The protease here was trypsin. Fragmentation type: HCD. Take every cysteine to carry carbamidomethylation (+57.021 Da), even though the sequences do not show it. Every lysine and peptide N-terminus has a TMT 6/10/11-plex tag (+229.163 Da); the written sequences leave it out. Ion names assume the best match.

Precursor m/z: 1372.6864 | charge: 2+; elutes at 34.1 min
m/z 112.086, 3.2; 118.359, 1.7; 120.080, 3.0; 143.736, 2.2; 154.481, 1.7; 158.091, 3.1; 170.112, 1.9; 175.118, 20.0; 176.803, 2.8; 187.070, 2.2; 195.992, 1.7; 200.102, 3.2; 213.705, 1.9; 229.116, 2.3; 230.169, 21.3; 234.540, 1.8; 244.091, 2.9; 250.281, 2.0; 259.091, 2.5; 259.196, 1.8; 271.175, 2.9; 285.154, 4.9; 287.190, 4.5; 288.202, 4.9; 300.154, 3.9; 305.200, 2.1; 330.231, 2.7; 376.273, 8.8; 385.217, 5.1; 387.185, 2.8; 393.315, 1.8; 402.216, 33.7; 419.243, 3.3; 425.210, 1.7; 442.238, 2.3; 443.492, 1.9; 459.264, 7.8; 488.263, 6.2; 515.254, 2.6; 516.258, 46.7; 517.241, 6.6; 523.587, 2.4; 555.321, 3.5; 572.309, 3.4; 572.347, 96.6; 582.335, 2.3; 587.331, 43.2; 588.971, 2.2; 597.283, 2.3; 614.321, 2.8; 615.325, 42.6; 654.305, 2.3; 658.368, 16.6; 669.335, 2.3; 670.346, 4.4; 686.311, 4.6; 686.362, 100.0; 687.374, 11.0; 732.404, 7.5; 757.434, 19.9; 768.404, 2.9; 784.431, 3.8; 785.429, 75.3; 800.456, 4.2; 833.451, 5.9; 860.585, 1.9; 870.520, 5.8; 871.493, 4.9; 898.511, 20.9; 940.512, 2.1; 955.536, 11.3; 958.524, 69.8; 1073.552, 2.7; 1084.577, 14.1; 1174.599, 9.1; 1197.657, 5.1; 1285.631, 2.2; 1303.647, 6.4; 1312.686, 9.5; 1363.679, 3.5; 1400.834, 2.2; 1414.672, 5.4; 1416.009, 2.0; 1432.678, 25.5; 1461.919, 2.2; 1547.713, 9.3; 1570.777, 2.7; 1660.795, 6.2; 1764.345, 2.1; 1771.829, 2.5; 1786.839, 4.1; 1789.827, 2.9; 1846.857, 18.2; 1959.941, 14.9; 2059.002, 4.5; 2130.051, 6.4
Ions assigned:
mz,ion
112.086,R-17 immonium
158.091,y1-17
175.118,y1
187.070,internal GE
229.116,internal ID
230.169,cleaved tag
259.091,internal EE
259.196,a1
271.175,y2-17
285.154,internal NVA
287.190,b1
288.202,y2
300.154,internal IGE
385.217,y3-17
387.185,internal DSAL
402.216,b2
442.238,y4-17
459.264,y4
488.263,a3
516.258,b3
555.321,y5-17
572.347,y5
587.331,a4
615.325,b4
658.368,a5
669.335,b5-17
670.346,y6-17
686.362,b5
687.374,y6
757.434,a6
768.404,b6-17
785.429,b6
800.456,y7
870.520,a7
871.493,y8
898.511,b7
940.512,y9-18
955.536,b8
958.524,y9
1073.552,y10
1084.577,b9
1174.599,y11
1197.657,b10
1285.631,y12-18
1303.647,y12
1312.686,b11
1363.679,p-18^2+
1414.672,y13-18
1432.678,y13
1547.713,y14
1570.777,b13
1660.795,y15
1771.829,y16-18
1786.839,b15
1789.827,y16
1846.857,y17
1959.941,y18
2059.002,y19
2130.051,y20
Candidate: GDNVAVIGEIDEETDSALDLGNIR (prob. 0.99)
Modifications: only the fixed ones
Formula: C112[13C]4H191N30[15N]O45
Calculated monoisotopic mass: 2743.3715 Da
Explained intensity: 89%
Cleavages seen: 22 of 23
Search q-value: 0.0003
Precursor neutral mass: 2743.358 Da